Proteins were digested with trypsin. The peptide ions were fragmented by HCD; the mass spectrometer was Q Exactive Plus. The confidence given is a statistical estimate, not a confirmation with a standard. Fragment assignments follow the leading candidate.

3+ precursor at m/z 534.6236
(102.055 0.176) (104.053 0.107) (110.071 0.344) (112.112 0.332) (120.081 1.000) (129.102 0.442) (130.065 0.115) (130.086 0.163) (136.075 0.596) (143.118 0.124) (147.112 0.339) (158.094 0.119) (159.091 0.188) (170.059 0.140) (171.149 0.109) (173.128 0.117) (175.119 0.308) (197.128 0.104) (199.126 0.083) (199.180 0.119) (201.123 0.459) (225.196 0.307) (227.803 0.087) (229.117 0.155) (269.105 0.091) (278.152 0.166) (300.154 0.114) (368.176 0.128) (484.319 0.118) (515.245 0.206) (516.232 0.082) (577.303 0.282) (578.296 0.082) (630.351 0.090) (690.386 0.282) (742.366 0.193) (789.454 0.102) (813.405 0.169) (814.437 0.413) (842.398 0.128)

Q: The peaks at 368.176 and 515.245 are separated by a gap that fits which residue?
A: That is a gap of 147.069, so it matches phenylalanine (F) (residue mass 147.068).

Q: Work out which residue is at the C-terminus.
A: K (lysine).

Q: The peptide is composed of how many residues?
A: It has 15 residues.

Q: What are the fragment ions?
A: y1 +K = 147.112; y2 +M = 278.152; y5 +ADI = 577.303; y6 +L = 690.386; y7 +V = 789.454; b2 +HM = 269.105; b3 +V = 368.176; b4 +F = 515.245; b7 +LGG = 742.366; b8 +A = 813.405; y1-18 = 129.102; y1-17 = 130.086; int(DI-28) = 201.123; int(DI) = 229.117; int(LAD) = 300.154; imm M = 104.053; imm H = 110.071; imm F = 120.081

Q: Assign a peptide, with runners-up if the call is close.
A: HMVFLGGAVLADIMK
Match probability: 85%
Other contenders: HMVFLGGAVLAN[Deamidated]LMK, 5%
Another sequence also explains some of the peaks.

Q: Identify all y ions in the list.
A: y1, y2, y5, y6 and y7.

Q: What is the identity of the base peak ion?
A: m/z 120.081 is due to imm F, that is, the immonium ion of phenylalanine.

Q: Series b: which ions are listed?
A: b2, b3, b4, b7 and b8.

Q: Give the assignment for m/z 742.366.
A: The ion b7 accounts for m/z 742.366: the first 7 residues (HMVFLGG), charge 1+.